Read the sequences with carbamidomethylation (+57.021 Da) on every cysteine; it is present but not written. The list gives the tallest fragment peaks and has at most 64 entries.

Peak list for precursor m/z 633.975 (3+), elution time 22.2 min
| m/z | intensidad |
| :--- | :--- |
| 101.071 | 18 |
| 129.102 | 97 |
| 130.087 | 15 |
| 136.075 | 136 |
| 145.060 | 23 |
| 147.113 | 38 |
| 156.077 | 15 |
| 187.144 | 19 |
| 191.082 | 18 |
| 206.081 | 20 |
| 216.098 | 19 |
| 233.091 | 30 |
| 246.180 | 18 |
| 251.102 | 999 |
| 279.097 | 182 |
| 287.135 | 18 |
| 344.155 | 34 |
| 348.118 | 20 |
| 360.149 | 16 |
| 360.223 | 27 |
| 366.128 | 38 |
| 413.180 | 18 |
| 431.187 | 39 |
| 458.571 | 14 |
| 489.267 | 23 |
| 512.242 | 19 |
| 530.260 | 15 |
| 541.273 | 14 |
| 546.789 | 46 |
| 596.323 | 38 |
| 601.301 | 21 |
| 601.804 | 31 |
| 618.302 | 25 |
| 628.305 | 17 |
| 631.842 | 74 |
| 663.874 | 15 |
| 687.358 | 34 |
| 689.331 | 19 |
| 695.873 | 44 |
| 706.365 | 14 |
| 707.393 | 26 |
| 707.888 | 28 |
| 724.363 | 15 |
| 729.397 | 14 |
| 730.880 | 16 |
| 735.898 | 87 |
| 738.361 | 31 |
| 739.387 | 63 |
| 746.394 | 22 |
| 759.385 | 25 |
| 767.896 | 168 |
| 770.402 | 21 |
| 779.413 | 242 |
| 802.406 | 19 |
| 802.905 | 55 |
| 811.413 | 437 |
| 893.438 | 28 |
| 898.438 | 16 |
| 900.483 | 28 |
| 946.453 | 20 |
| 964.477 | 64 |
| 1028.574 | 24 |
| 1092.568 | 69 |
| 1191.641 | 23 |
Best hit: DYSGSQAVKAM(+15.99)KEENVK 99%
PTMs: oxidation on M11; Intensity explained: 88%; Protein: Carbamoyl-phosphate synthase [ammonia], mitochondrial (CPS1, P31327); Precursor neutral mass: 1898.903 Da
Peak identities:
101.071 imm. Q
129.102 y1-18
130.087 y1-17
136.075 imm. Y
145.060 int(SG)
147.113 y1
216.098 int(SQ)
246.180 y2
251.102 a2
279.097 b2
287.135 int(SQA)
344.155 int(GSQA)
348.118 b3-18
360.149 int(SGSQ)
360.223 y3
366.128 b3
489.267 y4
546.789 y9^2
596.323 y10^2
628.305 p-17^3
631.842 y11^2
663.874 y12-64^2
687.358 y12-17^2
695.873 y12^2
707.393 y13-64^2
707.888 y13-64^2 13C
730.880 y13-17^2
735.898 y14-64^2
739.387 y13^2
759.385 y14-17^2
767.896 y14^2
779.413 y15-64^2
802.406 y15-18^2
802.905 y15-17^2
811.413 y15^2
893.438 y7
900.483 y8-64
964.477 y8
1028.574 y9-64
1092.568 y9
1191.641 y10

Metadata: The sample originates from Homo sapiens. Fragment ions were generated by HCD.